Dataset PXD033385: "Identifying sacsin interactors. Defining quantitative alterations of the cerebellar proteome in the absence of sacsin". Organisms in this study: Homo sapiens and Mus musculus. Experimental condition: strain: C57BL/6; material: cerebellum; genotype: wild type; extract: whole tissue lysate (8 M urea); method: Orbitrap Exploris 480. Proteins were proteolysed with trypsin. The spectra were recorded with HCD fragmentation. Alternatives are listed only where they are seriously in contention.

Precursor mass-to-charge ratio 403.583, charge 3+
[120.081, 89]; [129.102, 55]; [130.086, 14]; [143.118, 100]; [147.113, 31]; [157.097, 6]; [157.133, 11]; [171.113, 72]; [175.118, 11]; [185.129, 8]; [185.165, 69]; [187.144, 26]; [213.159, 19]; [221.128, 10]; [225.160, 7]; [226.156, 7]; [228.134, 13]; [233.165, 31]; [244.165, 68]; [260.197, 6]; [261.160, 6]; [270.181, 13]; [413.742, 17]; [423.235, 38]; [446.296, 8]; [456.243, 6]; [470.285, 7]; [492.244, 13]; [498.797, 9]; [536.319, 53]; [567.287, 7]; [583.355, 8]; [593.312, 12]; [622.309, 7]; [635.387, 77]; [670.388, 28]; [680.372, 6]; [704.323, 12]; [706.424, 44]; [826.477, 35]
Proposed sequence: LVGLGVSHSVLK
Conf.: 0.99
Matched intensity: 31%; Protein match: Cytochrome b-c1 complex subunit 2, mitochondrial (Uqcrc2, Q9DB77); Protein positions: 220-231; Taxon: Mus musculus; Termini: one end was not made by the enzyme; Order not fixed by the main ion series: L1-V2, G5-V6, S9-V10
Labelled peaks:
mz,ion
129.102,y1-H2O
130.086,y1-NH3
147.113,y1
185.165,a2
213.159,b2
228.134,int. GLG
260.197,y2
270.181,b3
413.742,y8++
446.296,y4
470.285,y9++
498.797,y10++
583.355,y5
670.388,y6
826.477,y8